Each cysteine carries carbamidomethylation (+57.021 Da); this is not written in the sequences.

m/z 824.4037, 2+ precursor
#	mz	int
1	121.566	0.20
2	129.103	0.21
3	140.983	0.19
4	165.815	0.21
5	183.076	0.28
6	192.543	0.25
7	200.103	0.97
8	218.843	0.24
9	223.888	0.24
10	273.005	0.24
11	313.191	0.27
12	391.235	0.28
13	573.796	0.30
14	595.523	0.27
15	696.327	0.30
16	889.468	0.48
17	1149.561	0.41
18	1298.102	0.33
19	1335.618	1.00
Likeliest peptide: AQLADEMSGLSQLER
ID confidence: 90%
Other possibilities: none close
Modifications: none
Calculated monoisotopic mass: 1646.7934 Da
Explained intensity: 51%
Cleavages seen: 4 of 14
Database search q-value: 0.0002
Protein: Uncharacterized protein LOC113505196 (LOC113505196, A0A7E5WSM7)
Location: 445-459
Order not shown by the fragments: A1-Q2, A4-D5, E6-M7, S8-R15
Peak labels: 183.076 [b2-NH3] | 200.103 [b2] | 313.191 [b3] | 889.468 [y8] | 1149.561 [y10] | 1335.618 [y12]

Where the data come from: The study's record names Spodoptera frugiperda and Trichoplusia ni. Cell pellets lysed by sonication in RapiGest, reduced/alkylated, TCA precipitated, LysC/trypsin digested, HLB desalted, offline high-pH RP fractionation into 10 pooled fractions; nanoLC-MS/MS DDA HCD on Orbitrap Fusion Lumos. Sample conditions: strain: High Five; material: cells; extract: tryptic peptides, high pH reversed-phase prefractionated; method: MaxQuant Andromeda peak list, HCD FTMS. Peptides were produced with trypsin as the protease. The software merged each recognised isotope cluster into one peak at charge 1.